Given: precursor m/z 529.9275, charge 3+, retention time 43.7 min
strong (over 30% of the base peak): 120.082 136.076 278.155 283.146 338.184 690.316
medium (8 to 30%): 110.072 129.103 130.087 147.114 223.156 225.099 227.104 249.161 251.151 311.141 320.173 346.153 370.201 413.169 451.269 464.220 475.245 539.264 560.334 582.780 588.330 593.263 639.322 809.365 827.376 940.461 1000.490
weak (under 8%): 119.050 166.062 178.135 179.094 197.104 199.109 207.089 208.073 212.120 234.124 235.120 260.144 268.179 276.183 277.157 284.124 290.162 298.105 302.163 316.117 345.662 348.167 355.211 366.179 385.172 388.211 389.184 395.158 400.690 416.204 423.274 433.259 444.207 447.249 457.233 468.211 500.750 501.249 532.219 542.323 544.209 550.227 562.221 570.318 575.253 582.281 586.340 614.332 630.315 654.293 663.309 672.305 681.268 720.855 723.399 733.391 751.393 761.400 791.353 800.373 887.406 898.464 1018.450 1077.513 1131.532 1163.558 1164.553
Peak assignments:
ion	m/z
imm. H	110.072
imm. F	120.082
y1-H2O	129.103
y1-NH3	130.087
imm. Y	136.076
y1	147.114
internal SH-CO	197.104
internal PE-CO	199.109
internal SH-H2O	207.089
internal HL-CO	223.156
internal SH	225.099
internal PE	227.104
internal HP	235.120
internal YL-CO	249.161
internal HL	251.151
y2-H2O	260.144
internal YL	277.157
y2	278.155
a2	283.146
internal PEG	284.124
internal EGE-H2O	298.105
b2	311.141
internal EGE	316.117
internal LSH-H2O	320.173
internal LSH	338.184
y6^2	345.662
internal HLH	388.211
y3-H2O	389.184
internal PEGE	413.169
internal LSHL	451.269
y4	464.220
internal SHLH	475.245
internal YLSH	501.249
y9^2	539.264
internal PEGEM	544.209
y5-H2O	575.253
y10^2	582.780
y5	593.263
y11^2	639.322
y6-H2O	672.305
y6	690.316
y12^2	720.855
b6	761.400
y7-H2O	809.365
y7	827.376
b7	898.464
y8	940.461
y9	1077.513
y10	1164.553
What it could be:
1. FYLSHLHPEGEMK, 0.99
Elemental formula: C73H106N18O20S
Theoretical neutral mass: 1586.7551 Da
Precursor error: +3.5 ppm
Intensity explained: 81%
Backbone bonds with an ion: 11 of 12
Organism: Homo sapiens
Observed mass: 1586.761 Da

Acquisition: This sample is of Homo sapiens origin. Fragmentation used: HCD.